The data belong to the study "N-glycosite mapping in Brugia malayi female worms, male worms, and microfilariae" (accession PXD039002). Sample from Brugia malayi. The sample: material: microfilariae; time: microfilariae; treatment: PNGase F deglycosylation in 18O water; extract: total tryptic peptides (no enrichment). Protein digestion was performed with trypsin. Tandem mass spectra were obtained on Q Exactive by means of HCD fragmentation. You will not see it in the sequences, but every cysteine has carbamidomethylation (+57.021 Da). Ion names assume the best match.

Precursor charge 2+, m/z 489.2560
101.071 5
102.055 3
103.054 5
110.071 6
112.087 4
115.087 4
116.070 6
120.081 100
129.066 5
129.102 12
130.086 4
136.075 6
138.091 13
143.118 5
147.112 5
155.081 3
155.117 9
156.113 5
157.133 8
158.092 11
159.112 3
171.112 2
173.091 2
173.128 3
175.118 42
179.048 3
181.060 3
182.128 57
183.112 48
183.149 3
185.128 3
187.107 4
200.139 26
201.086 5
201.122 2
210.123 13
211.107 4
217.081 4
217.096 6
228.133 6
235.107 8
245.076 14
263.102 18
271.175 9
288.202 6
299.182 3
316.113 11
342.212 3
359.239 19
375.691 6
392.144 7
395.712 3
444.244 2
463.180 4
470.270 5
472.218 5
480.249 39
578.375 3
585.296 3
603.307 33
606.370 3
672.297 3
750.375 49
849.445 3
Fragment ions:
* 175.118 = y1
* 288.202 = y2
* 359.239 = y3
* 603.307 = y5
* 750.375 = y6
* 375.691 = y6^2
* 849.445 = y7
* 228.133 = b2
* 158.092 = y1-NH3
* 271.175 = y2-NH3
* 342.212 = y3-NH3
* 470.270 = y4-H2O
* 585.296 = y5-H2O
* 210.123 = b2-H2O
* 211.107 = b2-NH3
* 472.218 = b4-H2O
* 672.297 = b6-H2O
* 101.071 = a1
* 200.139 = a2
* 480.249 = precursor-H2O^2
* 157.133 = int AI-CO
* 173.091 = int EA-CO
* 185.128 = int AI
* 201.086 = int EA
* 217.081 = int DE-CO
* 235.107 = int FD-CO
* 245.076 = int DE
* 263.102 = int FD
* 316.113 = int DEA
* 392.144 = int FDE
* 463.180 = int FDEA
* 102.055 = imm(E)
* 112.087 = imm(R-NH3)
* 120.081 = imm(F)
Top hit: QVFDEAIR
Certainty: 0.99
Runners-up: none
Modified residues: none | Chemical formula: C43H68N12O14 | Calculated monoisotopic mass: 976.4978 Da | Mass error: -0.4 ppm | Matched intensity: 67% | Backbone bonds with an ion: 6 of 7 | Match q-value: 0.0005 | From protein: Bm2115 (Bm2115, A0A0K0J4I3) | Location: 167-174 | Protein's organism: Brugia malayi | Measured neutral mass: 976.497 Da | Order not fixed by the main ion series: D4-E5